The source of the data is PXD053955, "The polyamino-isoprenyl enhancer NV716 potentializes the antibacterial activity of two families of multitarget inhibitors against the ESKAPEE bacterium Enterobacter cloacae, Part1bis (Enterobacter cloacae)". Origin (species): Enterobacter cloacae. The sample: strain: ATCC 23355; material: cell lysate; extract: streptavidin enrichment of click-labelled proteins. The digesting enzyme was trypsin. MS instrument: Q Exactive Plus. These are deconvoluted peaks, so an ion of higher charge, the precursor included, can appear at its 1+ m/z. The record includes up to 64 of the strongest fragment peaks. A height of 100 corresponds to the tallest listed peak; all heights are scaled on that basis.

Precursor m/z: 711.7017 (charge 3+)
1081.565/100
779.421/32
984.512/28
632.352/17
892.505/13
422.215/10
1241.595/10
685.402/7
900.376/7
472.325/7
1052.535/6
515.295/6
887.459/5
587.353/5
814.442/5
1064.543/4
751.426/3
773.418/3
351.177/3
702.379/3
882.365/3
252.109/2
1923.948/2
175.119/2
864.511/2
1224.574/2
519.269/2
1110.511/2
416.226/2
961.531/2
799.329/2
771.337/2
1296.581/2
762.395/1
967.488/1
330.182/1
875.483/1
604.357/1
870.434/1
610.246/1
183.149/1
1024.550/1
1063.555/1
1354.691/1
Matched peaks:
m/z 175.119: y(1)
m/z 252.109: b(2)
m/z 351.177: b(3)
m/z 422.215: b(4)
m/z 472.325: y(4)
m/z 519.269: b(5)
m/z 587.353: y(5)
m/z 604.357: a(6)
m/z 610.246: int. PPNADD
m/z 632.352: b(6)
m/z 702.379: y(6)
m/z 751.426: a(7)
m/z 762.395: b(7)-NH3
m/z 773.418: y(7)
m/z 779.421: b(7)
m/z 864.511: a(8)
m/z 870.434: y(8)-NH3
m/z 875.483: b(8)-NH3
m/z 887.459: y(8)
m/z 892.505: b(8)
m/z 967.488: y(9)-NH3
m/z 984.512: y(9)
m/z 1052.535: b(9)
m/z 1063.555: y(10)-H2O
m/z 1064.543: y(10)-NH3
m/z 1081.565: y(10)
m/z 1224.574: y(11)-NH3
m/z 1241.595: y(11)
m/z 1354.691: y(12)
Peptide candidates:
* HNVAPIFIC[+57.0215]PPNADDALLR - firm, 99%
Elemental formula: C95H149N27O27S
Precursor mass error: -0.2 ppm
Explained intensity: 86%
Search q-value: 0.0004
Neutral mass: 2132.083 Da
Order not fixed by the main ion series: H1-N2, A16-L18